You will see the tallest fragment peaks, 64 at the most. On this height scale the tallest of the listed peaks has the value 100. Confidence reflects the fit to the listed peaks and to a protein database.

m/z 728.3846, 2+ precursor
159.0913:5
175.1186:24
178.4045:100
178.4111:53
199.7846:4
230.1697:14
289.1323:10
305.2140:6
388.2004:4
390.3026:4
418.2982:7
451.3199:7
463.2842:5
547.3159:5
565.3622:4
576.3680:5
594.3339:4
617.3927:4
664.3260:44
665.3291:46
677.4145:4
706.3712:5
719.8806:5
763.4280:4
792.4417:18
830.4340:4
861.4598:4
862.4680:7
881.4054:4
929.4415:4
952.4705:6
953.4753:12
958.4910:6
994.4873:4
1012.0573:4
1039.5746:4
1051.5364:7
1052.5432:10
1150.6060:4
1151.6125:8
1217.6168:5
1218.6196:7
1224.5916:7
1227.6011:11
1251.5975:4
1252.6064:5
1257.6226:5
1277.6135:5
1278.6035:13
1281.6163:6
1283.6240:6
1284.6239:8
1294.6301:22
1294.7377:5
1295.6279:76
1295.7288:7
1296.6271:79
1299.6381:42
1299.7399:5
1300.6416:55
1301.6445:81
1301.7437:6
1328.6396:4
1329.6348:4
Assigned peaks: 175.1186 y1, 664.3260 y5, 463.2842 b2, 576.3680 b3, 677.4145 b4, 792.4417 b5, 952.4705 b6, 1051.5364 b7, 1150.6060 b8, 289.1323 y2-NH3, 388.2004 y3-NH3, 305.2140 tag ion
Best match: [+304.2071]-GTLTDC[+57.0215]VVMR
Confidence in the match: fairly high
Molecular formula: C54[13C]7H107N15[15N]2O19S2
Calculated mass: 1454.7546 Da
Share of listed intensity explained: 14%
Bond coverage: 8 of 9
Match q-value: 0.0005
Neutral mass: 1454.755 Da
Order not shown by the fragments: G1-T2

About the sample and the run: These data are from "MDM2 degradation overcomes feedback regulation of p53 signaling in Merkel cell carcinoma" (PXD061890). In terms of species, the sample is from Homo sapiens. Proteins were cut into peptides with trypsin. Spectra were recorded on Orbitrap Fusion Lumos using HCD fragmentation.